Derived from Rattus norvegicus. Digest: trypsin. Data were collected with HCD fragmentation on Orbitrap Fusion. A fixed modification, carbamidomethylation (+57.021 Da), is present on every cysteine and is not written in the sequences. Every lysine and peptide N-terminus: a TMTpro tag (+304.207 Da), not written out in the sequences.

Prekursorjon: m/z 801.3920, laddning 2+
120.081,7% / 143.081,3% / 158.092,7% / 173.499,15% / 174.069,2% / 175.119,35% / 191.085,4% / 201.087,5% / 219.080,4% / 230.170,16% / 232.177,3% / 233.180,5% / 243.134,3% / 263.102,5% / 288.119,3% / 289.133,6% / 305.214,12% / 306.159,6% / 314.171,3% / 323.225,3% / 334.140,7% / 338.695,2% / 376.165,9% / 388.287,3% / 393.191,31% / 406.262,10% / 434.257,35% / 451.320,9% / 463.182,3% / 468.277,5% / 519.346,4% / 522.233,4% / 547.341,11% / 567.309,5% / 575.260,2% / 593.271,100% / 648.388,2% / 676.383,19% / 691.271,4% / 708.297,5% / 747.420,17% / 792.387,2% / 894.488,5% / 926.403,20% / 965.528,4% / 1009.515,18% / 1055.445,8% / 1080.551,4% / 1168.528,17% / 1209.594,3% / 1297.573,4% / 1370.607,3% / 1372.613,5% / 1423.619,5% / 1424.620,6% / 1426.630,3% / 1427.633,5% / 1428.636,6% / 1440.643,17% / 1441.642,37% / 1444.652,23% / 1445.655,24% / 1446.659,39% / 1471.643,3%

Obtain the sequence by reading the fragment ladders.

The precursor ion (m/z 801.3920, charge 2+) has a neutral mass of 1600.769 Da.

Start at 19.018 (water plus a proton) and follow the y series from the C-terminus:
y1 175.119: +156.101 = R
y2 306.159: +131.040 = M
y3 393.191: +87.032 = S
y4 522.233: +129.042 = E
y5 593.271: +71.038 = A
y6 708.297: +115.026 = D
y8 926.403: +218.106 = maybe A + F; order not shown
y9 1055.445: +129.042 = E
y10 1168.528: +113.083 = L/I
Step from the final y ion to the whole peptide (MH+): 433.25 = E with the terminal +304.21

From a start of one proton (1.007), the b ions read from the N-terminal end:
b1 434.257: +433.250 = E with the terminal +304.21
b2 547.341: +113.084 = L/I
b3 676.383: +129.042 = E
b4 747.420: +71.037 = A
b5 894.488: +147.068 = F
b6 1009.515: +115.027 = D
b7 1080.551: +71.036 = A
b8 1209.594: +129.043 = E
End of the b ladder to MH+ - H2O: 374.17 = an unassigned stretch

Matched to EIEAFDAESMR, 1600.773 Da calc. Telling L from I takes more than these masses.

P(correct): 99%
Annotated peaks: 175.119 y1; 306.159 y2; 393.191 y3; 522.233 y4; 593.271 y5; 708.297 y6; 926.403 y8; 1055.445 y9; 1168.528 y10; 434.257 b1; 547.341 b2; 676.383 b3; 747.420 b4; 894.488 b5; 1009.515 b6; 1080.551 b7; 1209.594 b8; 158.092 y1-NH3; 289.133 y2-NH3; 376.165 y3-NH3; 575.260 y5-H2O; 691.271 y6-NH3; 406.262 a1; 519.346 a2; 648.388 a3; 792.387 prec-H2O++; 191.085 int(SM-CO); 201.087 int(EA); 219.080 int(SM); 243.134 int(IE); 263.102 int(FD); 288.119 int(AES); 314.171 int(IEA); 334.140 int(AFD); 463.182 int(EAFD); 120.081 F immonium; 305.214 intact tag